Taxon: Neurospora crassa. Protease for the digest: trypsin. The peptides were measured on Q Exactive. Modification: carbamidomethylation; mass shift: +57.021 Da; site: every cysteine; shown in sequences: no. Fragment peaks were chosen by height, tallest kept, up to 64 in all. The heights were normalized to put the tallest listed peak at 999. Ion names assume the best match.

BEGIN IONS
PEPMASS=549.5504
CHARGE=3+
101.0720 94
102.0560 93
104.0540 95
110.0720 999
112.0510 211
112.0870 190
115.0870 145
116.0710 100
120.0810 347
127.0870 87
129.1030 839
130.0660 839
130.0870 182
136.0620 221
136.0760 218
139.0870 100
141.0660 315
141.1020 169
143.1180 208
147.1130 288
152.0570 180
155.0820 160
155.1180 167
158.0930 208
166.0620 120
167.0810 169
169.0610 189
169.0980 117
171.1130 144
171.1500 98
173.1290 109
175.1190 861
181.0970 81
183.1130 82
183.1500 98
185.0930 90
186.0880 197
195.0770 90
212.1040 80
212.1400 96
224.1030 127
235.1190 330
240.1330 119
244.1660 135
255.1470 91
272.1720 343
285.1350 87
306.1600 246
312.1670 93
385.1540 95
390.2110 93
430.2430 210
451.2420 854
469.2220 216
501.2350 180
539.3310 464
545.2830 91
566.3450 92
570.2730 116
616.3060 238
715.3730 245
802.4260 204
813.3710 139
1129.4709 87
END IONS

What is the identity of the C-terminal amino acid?
Arginine, i.e. R.

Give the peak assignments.
175.1190 [y1 +R], 306.1600 [y2 +M], 469.2220 [y3 +Y], 235.1190 [y3(2+)], 570.2730 [y4 +T], 186.0880 [b2 +AN], 1129.4709 [y9-H3PO4], 169.0610 [b2-NH3], 158.0930 [a2], 255.1470 [a3], 104.0540 [imm(M)], 110.0720 [imm(H)], 112.0870 [imm(R-NH3)], 120.0810 [imm(F)], 136.0760 [imm(Y)]

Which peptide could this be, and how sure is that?
ANPHFS(ph)DNNTYMR [confident, 98%]

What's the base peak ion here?
What appears at m/z 110.0720 is imm(H), namely the immonium ion of histidine.

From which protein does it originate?
Frequency clock protein (frq, P19970), residues 895 to 907.

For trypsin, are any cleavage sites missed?
Zero.